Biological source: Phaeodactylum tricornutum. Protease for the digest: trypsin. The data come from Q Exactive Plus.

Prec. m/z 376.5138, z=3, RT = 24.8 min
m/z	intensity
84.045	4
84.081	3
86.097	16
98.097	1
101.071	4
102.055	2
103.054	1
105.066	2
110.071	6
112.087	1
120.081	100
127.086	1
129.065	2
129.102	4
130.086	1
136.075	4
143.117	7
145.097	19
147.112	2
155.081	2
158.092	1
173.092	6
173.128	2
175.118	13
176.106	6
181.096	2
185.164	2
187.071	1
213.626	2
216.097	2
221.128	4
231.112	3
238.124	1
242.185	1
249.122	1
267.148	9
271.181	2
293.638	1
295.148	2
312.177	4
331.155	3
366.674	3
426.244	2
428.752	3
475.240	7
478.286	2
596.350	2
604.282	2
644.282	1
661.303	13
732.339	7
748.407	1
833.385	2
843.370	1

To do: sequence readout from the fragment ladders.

Since the precursor at m/z 376.5138 has charge 3+, its neutral mass is 1126.520 Da.

y series read C-terminus first; origin at water plus a proton (19.018):
y1 175.118: +156.100 = R
y2 312.177: +137.059 = H
y3 475.240: +163.063 = Y
y4 604.282: +129.042 = E
y5 661.303: +57.021 = G
y6 732.339: +71.036 = A
y7 833.385: +101.046 = T
Delta (MH+ - last y): 294.14 = a mass that would fit F + F

What the steps support is <gap 294.14>TAGEYHR; they leave the rest open.

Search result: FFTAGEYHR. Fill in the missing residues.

294.14 Da is FF, whose residues add up to 294.137.
The peptide's calculated mass is 1126.520 Da.

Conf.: 0.99
Peak annotations:
  120.081 immonium F
  145.097 int. TA-CO
  661.303 y5
  175.118 y1
  267.148 a2
  732.339 y6
  475.240 y3
  110.071 immonium H
  173.092 int. TA
  101.071 int. AG-CO
  136.075 immonium Y
  221.128 int. FT-CO
  84.045 immonium E-H2O
  312.177 y2
  231.112 int. FT-H2O
  331.155 y5++
  366.674 y6++
  102.055 immonium E
  604.282 y4
  833.385 y7
  155.081 int. TA-H2O
  129.065 int. AG
  158.092 y1-NH3
  238.124 y3++
  187.071 int. GE
  293.638 y4-H2O++
  249.122 int. FT
  112.087 immonium R-NH3
  644.282 y5-NH3